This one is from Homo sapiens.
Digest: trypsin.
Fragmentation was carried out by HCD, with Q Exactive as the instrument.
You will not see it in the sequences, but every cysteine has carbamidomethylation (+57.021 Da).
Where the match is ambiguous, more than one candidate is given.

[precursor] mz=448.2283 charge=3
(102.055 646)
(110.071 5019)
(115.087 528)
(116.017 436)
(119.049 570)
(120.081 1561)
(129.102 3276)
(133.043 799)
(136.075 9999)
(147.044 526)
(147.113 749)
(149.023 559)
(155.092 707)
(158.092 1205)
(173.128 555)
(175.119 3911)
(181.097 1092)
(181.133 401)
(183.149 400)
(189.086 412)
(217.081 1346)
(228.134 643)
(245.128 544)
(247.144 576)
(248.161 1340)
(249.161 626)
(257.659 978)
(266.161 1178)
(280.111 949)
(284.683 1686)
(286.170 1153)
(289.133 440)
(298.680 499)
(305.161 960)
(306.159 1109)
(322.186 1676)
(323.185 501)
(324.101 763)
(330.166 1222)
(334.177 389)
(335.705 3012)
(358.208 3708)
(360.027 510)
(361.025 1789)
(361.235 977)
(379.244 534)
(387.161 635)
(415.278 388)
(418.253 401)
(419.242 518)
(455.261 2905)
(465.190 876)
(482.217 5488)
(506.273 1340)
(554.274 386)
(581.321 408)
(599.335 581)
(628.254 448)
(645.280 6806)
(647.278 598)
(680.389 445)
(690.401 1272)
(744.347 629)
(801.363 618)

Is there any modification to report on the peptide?
Modifications to report: none.

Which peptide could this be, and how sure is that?
HKLYGVYCFR
Probability correct: 0.99
Could also be: none

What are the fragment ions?
| m/z | ion |
|---|---|
| 175.119 | y1 |
| 322.186 | y2 |
| 482.217 | y3 |
| 645.280 | y4 |
| 744.347 | y5 |
| 801.363 | y6 |
| 266.161 | b2 |
| 379.244 | b3 |
| 158.092 | y1-NH3 |
| 305.161 | y2-NH3 |
| 465.190 | y3-NH3 |
| 628.254 | y4-NH3 |
| 361.235 | b3-H2O |
| 581.321 | b5-H2O |
| 680.389 | b6-H2O |
| 324.101 | internal-YC |
| 334.177 | internal-LYG |
| 110.071 | Imm-H |
| 120.081 | Imm-F |
| 133.043 | Imm-C(cam) |
| 136.075 | Imm-Y |

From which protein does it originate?
Hyaluronan and proteoglycan link protein 1 (HAPLN1, P10915), residues 342 to 351.

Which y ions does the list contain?
y1, y2, y3, y4, y5 and y6.

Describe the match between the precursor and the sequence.
That is an error of -1.6 ppm, since the calculated m/z is 448.2290.